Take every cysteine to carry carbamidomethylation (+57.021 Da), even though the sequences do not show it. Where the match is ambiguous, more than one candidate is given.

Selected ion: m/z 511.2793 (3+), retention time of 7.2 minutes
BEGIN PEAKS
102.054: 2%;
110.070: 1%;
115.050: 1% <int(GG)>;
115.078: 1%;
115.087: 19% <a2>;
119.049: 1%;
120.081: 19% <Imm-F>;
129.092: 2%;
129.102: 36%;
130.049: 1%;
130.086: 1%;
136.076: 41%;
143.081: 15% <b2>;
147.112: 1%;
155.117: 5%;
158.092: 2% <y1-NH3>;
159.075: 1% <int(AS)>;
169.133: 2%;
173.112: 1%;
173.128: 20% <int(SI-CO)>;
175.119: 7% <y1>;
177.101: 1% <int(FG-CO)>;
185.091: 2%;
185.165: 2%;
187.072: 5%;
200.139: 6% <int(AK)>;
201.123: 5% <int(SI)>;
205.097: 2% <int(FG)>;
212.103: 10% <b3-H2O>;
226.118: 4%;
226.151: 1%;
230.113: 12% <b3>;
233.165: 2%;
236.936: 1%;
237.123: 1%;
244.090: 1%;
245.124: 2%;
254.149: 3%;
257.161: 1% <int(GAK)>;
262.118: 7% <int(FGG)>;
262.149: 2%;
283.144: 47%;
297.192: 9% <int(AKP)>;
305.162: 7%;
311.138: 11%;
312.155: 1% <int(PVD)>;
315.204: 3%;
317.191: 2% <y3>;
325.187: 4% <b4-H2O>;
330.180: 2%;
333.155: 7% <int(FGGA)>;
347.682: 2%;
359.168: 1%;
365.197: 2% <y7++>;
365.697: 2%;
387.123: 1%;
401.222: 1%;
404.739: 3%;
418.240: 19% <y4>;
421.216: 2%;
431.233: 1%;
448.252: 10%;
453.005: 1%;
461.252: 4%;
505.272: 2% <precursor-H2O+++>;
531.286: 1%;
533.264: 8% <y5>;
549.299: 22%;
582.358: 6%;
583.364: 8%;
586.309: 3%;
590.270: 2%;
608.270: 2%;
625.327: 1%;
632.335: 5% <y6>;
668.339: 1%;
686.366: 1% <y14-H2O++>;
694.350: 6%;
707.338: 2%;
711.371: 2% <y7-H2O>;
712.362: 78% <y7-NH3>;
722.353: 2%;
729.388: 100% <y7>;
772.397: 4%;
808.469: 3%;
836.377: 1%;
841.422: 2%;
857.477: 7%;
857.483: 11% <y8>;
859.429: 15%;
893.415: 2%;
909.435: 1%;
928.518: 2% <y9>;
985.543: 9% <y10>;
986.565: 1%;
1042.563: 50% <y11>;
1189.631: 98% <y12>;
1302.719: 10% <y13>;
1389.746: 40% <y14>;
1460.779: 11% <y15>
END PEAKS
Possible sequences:
  AASIFGGAKPVDTAAR, 0.99
Cleavages seen: 14 of 15
Order not fixed by the main ion series: none

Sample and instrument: Sample details: material: cells. Enzyme used for proteolysis: trypsin. Data acquired on Orbitrap Fusion Lumos.